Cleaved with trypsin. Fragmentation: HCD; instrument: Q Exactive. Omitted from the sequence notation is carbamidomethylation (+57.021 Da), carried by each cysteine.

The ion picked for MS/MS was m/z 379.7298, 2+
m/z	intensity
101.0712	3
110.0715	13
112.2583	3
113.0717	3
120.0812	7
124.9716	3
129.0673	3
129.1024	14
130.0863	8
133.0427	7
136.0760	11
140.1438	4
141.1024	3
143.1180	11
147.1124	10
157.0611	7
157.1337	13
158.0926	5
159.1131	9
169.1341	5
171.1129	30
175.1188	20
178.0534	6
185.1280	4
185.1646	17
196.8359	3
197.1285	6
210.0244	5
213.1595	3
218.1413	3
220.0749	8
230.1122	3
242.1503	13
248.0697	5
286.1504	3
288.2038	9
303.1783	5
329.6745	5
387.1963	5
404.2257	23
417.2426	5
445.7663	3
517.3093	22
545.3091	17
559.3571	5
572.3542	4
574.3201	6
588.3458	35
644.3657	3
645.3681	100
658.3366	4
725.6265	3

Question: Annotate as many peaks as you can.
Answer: 175.1188 [y1], 303.1783 [y2], 404.2257 [y3], 517.3093 [y4], 588.3458 [y5], 645.3681 [y6], 171.1129 [b2], 242.1503 [b3], 158.0926 [y1-17], 286.1504 [y2-17], 387.1963 [y3-17], 143.1180 [a2], 129.0673 [int GA], 157.1337 [int AL-28], 185.1280 [int AL], 230.1122 [int TQ], 101.0712 [immonium Q]

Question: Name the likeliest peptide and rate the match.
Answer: LGALTQR (very high, 99%)

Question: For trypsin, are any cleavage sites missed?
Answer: Missed sites: 0.